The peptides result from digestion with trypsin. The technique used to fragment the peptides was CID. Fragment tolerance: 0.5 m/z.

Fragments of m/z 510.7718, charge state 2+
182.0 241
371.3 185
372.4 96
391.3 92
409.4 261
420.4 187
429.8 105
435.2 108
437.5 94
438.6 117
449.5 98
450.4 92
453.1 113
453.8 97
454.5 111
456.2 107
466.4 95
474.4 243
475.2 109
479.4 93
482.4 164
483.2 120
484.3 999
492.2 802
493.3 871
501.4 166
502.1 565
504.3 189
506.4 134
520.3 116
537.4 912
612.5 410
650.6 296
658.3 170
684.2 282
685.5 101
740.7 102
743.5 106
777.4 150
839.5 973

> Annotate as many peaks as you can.
ion	m/z
y1 +Y	182.0
y3 +QV	409.4
y4 +Q	537.4
y5 +L	650.6
b4	371.3
b5 +L	484.3
b6 +Q	612.5
b7 +Q	740.7
b8 +V	839.5
y3-H2O	391.3
b5-H2O	466.4
precursor-H2O++	502.1

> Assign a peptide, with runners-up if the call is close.
GAELLQQVY, 99%